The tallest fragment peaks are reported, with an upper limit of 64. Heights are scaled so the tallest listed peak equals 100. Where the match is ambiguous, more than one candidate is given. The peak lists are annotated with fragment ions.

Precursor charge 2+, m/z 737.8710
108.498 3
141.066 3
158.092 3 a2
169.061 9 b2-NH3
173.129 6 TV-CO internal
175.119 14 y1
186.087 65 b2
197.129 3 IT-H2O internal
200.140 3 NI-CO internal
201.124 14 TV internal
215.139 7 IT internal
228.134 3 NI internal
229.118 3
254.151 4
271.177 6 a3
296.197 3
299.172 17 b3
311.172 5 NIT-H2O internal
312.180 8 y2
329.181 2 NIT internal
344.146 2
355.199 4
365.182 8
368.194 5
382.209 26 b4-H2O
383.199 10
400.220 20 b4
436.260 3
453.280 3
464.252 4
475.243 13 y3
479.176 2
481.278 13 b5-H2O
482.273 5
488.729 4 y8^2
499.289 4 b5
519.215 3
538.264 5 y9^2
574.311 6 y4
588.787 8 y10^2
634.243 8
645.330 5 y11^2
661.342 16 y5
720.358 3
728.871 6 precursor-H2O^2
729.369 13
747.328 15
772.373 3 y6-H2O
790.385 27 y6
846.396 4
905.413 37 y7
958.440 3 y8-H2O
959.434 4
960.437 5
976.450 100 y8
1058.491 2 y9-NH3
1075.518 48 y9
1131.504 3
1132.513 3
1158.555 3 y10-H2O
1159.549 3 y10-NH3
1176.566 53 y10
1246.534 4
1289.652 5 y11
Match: ANITVADESVYHR (99%)
Monoisotopic mass: 1473.7212 Da
Precursor error: +4.2 ppm
Bonds covered: 11 of 12
Protein: Peptidoglycan-binding lysin domain protein (Celly_0179, F0RGI9)
Protein's organism: Cellulophaga lytica
Observed mass: 1473.727 Da
Order taken from the database: A1-N2
Probably co-isolated: DIDGNNVIDDNDR, charge 2, m/z 737.82; its peaks: b2 229.118, b3 344.146, y4 519.215, y5 634.243, y6 747.328, y7 846.396, y8 960.437, y10 1131.504, y11 1246.534

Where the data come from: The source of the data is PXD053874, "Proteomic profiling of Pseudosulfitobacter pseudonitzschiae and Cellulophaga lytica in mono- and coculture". Organisms in this study: Cellulophaga lytica and Pseudosulfitobacter pseudonitzschiae. Protease used: trypsin. Instrument used: Orbitrap Exploris 480. Fragmentation used: HCD.